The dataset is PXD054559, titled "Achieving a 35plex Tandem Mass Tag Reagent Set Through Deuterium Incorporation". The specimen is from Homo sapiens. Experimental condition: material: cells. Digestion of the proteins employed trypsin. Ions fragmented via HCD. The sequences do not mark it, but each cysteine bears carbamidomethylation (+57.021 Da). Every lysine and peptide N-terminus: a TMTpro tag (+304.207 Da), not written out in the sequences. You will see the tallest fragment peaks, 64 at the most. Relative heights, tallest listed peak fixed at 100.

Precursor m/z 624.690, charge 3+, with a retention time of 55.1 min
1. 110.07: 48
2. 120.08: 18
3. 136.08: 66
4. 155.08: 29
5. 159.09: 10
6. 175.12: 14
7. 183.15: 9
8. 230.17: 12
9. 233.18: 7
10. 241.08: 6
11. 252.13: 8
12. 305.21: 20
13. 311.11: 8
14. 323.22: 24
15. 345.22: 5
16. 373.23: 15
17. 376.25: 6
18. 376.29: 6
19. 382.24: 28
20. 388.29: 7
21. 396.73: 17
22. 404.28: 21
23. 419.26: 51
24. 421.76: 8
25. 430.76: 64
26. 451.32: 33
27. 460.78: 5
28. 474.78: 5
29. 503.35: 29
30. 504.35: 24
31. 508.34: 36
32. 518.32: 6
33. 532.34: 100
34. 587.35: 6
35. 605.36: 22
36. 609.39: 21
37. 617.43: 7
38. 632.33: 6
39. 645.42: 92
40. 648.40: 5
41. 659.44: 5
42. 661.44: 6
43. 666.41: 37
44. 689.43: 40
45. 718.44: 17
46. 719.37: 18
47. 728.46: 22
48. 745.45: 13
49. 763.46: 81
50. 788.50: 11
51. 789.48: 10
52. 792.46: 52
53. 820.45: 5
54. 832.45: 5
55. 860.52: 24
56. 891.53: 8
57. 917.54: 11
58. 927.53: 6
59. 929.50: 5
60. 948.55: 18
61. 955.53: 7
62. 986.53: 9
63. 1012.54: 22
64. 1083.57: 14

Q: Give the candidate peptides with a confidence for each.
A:
1. NILM[Oxidation]YGPPGTGK (99%)

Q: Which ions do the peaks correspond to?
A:
Imm-Y	136.08
internal GP	155.08
internal GPP	252.13
intact tag	305.21
internal M[Oxidation]Y	311.11
y5-H2O++	373.23
y5++	382.24
b1	419.26
y6-H2O++	421.76
y6++	430.76
y1	451.32
a2	504.35
y2	508.34
b2	532.34
y3	609.39
a3	617.43
b3	645.42
y4-H2O	648.40
y4	666.41
b4-CH4SO	728.46
y5-H2O	745.45
y5	763.46
b4	792.46
y6	860.52
b5-CH4SO	891.53
y7	917.54
a5	927.53
b6-CH4SO	948.55
b5	955.53
b6	1012.54

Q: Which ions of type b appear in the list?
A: b1, b2, b3, b4, b5 and b6.

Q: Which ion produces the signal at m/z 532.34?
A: What appears at m/z 532.34 is b2, namely the first 2 residues (NI), charge 1+.